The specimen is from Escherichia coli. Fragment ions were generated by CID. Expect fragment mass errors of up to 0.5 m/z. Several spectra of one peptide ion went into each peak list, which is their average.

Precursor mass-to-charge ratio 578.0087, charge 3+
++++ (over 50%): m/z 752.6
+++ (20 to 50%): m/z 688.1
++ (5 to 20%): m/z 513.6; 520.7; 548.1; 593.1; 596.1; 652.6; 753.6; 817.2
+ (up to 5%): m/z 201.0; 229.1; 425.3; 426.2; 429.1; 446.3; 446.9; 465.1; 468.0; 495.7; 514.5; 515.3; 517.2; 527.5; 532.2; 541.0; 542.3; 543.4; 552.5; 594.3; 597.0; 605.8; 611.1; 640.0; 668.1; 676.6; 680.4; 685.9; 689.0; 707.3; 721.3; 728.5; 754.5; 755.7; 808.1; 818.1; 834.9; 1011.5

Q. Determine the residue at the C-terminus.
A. R = arginine.

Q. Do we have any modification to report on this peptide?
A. No, none.

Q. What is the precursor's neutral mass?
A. 1731.004 Da [(m/z − 1.00728) × 3].

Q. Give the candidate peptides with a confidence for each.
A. VEEAISLVGLKPLAHR
Est. probability: 99%
Close rivals: none in contention

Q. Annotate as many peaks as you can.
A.
201.0: a2
229.1: b2
429.1: b4
446.3: y8++
542.3: b5
552.5: y10++
596.1: y11++
652.6: y12++
688.1: y13++
752.6: y14++
808.1: y15-H2O++
817.2: y15++
1011.5: b10